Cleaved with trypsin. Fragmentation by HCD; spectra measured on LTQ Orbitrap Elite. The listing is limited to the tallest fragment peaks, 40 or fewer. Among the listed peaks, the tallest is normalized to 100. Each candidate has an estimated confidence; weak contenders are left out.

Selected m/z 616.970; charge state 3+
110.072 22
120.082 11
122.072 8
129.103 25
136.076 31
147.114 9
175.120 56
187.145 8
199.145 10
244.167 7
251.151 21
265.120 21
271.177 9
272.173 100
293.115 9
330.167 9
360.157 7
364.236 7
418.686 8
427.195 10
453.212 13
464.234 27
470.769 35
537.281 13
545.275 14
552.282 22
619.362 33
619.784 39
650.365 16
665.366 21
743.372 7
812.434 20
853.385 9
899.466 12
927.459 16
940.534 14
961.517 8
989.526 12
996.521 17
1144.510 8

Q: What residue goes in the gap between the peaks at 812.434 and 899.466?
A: They sit 87.032 apart, and that matches serine (S) (residue mass 87.032).

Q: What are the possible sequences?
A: KENEHTNPSFLVYDR (near certain)

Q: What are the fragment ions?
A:
110.07,imm H
120.08,imm F
136.08,imm Y
175.12,y1
418.69,b7-17^2
427.20,b7^2
453.21,y3
552.28,y4
665.37,y5
812.43,y6
853.39,b7
899.47,y7
996.52,y8

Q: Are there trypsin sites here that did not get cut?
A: The count is 1, after K1.

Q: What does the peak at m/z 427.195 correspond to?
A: Peak m/z 427.195 -> b7^2: the first 7 residues (KENEHTN), charge 2+.